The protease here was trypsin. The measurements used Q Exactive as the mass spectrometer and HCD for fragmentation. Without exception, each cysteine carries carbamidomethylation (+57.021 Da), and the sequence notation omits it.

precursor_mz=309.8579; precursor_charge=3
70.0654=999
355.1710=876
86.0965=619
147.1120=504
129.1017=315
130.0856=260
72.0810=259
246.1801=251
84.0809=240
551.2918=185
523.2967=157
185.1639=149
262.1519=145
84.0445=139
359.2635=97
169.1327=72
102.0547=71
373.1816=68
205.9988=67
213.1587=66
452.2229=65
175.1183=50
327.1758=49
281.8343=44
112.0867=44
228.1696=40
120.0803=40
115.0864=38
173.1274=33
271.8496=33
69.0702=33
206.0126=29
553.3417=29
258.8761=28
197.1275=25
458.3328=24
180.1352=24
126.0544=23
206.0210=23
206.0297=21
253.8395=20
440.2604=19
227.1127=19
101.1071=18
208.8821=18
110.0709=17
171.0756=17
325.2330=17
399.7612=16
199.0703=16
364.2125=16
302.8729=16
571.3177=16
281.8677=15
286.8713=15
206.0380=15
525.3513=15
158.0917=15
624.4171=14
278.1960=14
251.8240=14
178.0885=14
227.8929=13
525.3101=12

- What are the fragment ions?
  y1 = 147.1120, y2 = 246.1801, y3 = 359.2635, y3++ = 180.1352, y4 = 458.3328, y5++ = 278.1960, y7++ = 399.7612, b3 = 373.1816, y1-H2O = 129.1017, y1-NH3 = 130.0856, y2-H2O = 228.1696, b2-H2O = 199.0703, b3-H2O = 355.1710, b3-H2O++ = 178.0885, b4-H2O = 452.2229, b5-H2O = 551.2918, a1 = 102.0547, internal PV-CO = 169.1327, internal VI-CO = 185.1639, internal PV = 197.1275, internal VI = 213.1587, internal SRPV = 440.2604, P immonium = 70.0654, V immonium = 72.0810, E-H2O immonium = 84.0445, K-NH3 immonium = 84.0809, L/I immonium = 86.0965, K immonium = 101.1071, R-NH3 immonium = 112.0867

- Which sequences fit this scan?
  ESRPVIVK
ID confidence: high

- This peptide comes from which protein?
  Titin (Ttn, A2ASS6), residues 22839 to 22846.

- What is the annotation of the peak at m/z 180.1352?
  Identity of m/z 180.1352: y3++ - the last 3 residues (IVK), charge 2+.